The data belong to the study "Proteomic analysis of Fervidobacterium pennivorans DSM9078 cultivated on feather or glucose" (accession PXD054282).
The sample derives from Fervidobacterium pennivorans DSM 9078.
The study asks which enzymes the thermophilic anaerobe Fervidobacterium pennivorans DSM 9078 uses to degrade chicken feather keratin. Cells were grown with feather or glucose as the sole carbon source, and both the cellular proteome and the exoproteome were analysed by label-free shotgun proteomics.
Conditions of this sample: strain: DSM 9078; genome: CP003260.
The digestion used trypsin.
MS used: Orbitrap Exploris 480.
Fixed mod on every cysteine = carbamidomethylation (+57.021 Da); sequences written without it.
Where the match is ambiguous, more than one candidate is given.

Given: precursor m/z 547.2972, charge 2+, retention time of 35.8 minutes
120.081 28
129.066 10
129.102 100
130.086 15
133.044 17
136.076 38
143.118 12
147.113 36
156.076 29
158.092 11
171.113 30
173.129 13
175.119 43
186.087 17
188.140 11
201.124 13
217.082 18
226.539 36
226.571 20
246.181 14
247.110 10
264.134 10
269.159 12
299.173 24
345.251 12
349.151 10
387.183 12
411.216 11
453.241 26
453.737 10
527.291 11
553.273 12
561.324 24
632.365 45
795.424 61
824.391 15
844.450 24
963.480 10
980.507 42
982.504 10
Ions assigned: y1 = 147.11 | y2 = 246.18 | y3 = 345.25 | y5 = 561.32 | y6 = 632.37 | y7 = 795.42 | y9 = 980.51 | b2 = 171.11 | b3 = 299.17 | y1-H2O = 129.10 | y1-NH3 = 130.09 | y8-H2O 2+ = 453.24 | y8-NH3 2+ = 453.74 | y9-NH3 = 963.48 | a2 = 143.12 | internal-GQ-CO = 158.09 | internal-GQ = 186.09 | internal-SE = 217.08 | internal-GQY = 349.15 | Imm-Y = 136.08
Putative peptide: LGQYASEVVK - almost certain
Precursor error: -1.5 ppm; Matched intensity: 62%; Protein match: 2-oxoacid:ferredoxin oxidoreductase, alpha subunit (Ferpe_1631, H9UDU7); Protein's organism: Fervidobacterium pennivorans; Precursor neutral mass: 1092.580 Da; Order not fixed by the main ion series: S6-E7